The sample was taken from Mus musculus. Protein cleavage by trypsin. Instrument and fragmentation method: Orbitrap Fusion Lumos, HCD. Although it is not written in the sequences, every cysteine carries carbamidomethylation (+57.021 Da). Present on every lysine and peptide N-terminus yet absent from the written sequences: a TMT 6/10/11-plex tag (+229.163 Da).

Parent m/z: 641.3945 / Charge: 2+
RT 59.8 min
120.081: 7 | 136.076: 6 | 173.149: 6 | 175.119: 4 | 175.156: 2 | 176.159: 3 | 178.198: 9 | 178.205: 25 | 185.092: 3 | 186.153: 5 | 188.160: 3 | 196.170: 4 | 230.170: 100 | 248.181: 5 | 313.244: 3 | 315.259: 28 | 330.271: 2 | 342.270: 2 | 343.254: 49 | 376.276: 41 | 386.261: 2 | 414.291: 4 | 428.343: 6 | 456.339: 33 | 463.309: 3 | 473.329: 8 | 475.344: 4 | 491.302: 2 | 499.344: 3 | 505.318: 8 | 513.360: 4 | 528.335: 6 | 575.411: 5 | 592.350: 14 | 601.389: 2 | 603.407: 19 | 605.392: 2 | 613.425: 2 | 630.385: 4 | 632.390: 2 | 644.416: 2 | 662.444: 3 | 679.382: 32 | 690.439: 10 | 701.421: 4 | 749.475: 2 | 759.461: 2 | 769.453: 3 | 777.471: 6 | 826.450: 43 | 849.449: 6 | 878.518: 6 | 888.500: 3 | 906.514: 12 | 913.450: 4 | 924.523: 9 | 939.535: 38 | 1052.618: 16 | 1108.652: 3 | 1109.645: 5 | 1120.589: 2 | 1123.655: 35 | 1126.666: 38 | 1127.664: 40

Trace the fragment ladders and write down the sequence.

The neutral mass of the precursor (m/z 641.3945, 2+) is 1280.774 Da.

Take water plus a proton (19.018) as the start and read the y series from the C-terminus:
y1 376.276: +357.258 = K(+229.16)
y2 505.318: +129.042 = E
y3 592.350: +87.032 = S
y4 679.382: +87.032 = S
y5 826.450: +147.068 = F
y6 939.535: +113.085 = L/I
Remainder from the last y ion to MH+: 342.25 = L/I with the terminal +229.16

b ions: N-terminus first, starting mass one proton (1.007):
b1 343.254: +342.247 = L/I with the terminal +229.16
b2 456.339: +113.085 = L/I
b3 603.407: +147.068 = F
b4 690.439: +87.032 = S
b5 777.471: +87.032 = S
b6 906.514: +129.043 = E
Last b -> MH+ - H2O (whole peptide): 357.26 = K(+229.16)

The peptide LLFSSEK is the match, with a theoretical mass of 1280.775 Da. The mass differences alone cannot distinguish L from I.

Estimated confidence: 0.99
Explained peaks: 120.081 = immonium F; 230.170 = intact tag; 315.259 = a1; 343.254 = b1; 376.276 = y1; 428.343 = a2; 456.339 = b2; 505.318 = y2; 575.411 = a3; 592.350 = y3; 603.407 = b3; 632.390 = precursor-H2O++; 662.444 = a4; 679.382 = y4; 690.439 = b4; 749.475 = a5; 759.461 = b5-H2O; 777.471 = b5; 826.450 = y5; 878.518 = a6; 888.500 = b6-H2O; 906.514 = b6; 939.535 = y6